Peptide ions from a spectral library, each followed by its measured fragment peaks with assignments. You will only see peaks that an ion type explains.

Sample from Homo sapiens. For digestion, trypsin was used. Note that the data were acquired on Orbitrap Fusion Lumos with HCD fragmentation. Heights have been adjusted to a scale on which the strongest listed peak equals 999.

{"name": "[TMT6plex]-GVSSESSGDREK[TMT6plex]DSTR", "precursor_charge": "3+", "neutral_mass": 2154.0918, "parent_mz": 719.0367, "msms": [[175.119,179,"y1"],[230.169,164,"intact tag"],[287.193,85,"b1"],[345.187,57,"y3-H2O"],[358.265,62,"a2"],[363.198,551,"y3"],[386.260,88,"b2"],[473.293,40,"b3"],[551.810,52,"y7-H2O^2"],[552.303,75,"y7-NH3^2"],[560.323,61,"b4"],[560.818,303,"y7^2"],[596.292,37,"b10^2"],[689.365,119,"b5"],[713.035,599,"prec-H2O^3"],[713.364,999,"prec-NH3^3"],[724.869,45,"y11-H2O^2"],[725.358,66,"y11-NH3^2"],[733.875,105,"y11^2"],[835.485,55,"y5"],[876.916,37,"y14-NH3^2"],[885.419,49,"y14^2"],[887.947,83,"b13-H2O^2"],[896.958,405,"b13^2"],[981.981,97,"b15-H2O^2"],[1035.483,224,"b9"]]}
Confidence: firm, 99%

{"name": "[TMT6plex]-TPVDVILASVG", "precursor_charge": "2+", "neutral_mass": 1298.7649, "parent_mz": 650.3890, "msms": [[157.133,13,"internal LA-CO"],[159.112,66,"internal SV-CO"],[175.107,31,"y2"],[185.128,16,"internal LA"],[187.107,33,"internal SV"],[199.180,18,"internal IL-CO"],[227.174,16,"internal IL"],[230.170,30,"intact tag"],[312.155,14,"internal PVD"],[331.218,63,"b1"],[411.224,16,"internal PVDV"],[527.340,29,"b3"],[642.366,551,"b4"],[713.440,20,"a5"],[741.434,999,"b5"],[826.524,41,"a6"],[836.511,18,"b6-H2O"],[854.518,779,"b6"],[967.602,88,"b7"],[1038.641,25,"b8"],[1107.659,165,"b9-H2O"],[1125.670,12,"b9"]]}
Confidence: firm, 99%

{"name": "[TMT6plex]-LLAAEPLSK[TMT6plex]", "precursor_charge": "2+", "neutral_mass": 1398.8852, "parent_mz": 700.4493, "msms": [[230.170,999,"intact tag"],[315.261,232,"a1"],[343.255,535,"b1"],[376.277,337,"y1"],[428.344,45,"a2"],[456.340,439,"b2"],[463.308,258,"y2"],[499.383,51,"a3"],[527.377,333,"b3"],[576.393,70,"y3"],[598.414,318,"b4"],[673.446,997,"y4"],[691.441,73,"prec-H2O^2"],[727.456,671,"b5"],[784.477,63,"y5-H2O"],[802.487,225,"y5"],[824.515,47,"b6"],[873.525,237,"y6"],[937.591,79,"b7"],[944.562,368,"y7"],[1024.625,38,"b8"],[1057.646,319,"y8"]]}
Confidence: firm, 99%

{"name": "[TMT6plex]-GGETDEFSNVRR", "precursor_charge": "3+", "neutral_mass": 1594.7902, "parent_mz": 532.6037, "msms": [[112.087,48,"R-NH3 immonium"],[120.081,451,"F immonium"],[158.092,39,"y1-NH3"],[175.119,482,"y1"],[230.170,258,"intact tag"],[245.077,47,"internal DE"],[264.155,48,"y4-NH3^2"],[314.194,67,"y2-NH3"],[316.184,45,"y5^2"],[344.213,75,"b2"],[389.720,359,"y6^2"],[413.263,66,"y3-NH3"],[454.241,721,"y7^2"],[473.255,299,"b3"],[526.601,141,"prec-H2O^3"],[527.302,129,"y4-NH3"],[544.331,45,"y4"],[546.309,39,"a4"],[556.293,71,"b4-H2O"],[562.279,97,"y9^2"],[574.304,159,"b4"],[614.336,417,"y5-NH3"],[631.363,83,"y5"],[671.320,43,"b5-H2O"],[689.329,999,"b5"],[761.403,217,"y6-NH3"],[778.431,54,"y6"],[790.377,138,"a6"],[818.370,554,"b6"],[890.445,90,"y7-NH3"],[965.435,50,"b7"],[1005.469,69,"y8-NH3"],[1106.513,40,"y9-NH3"]]}
Confidence: firm, 99%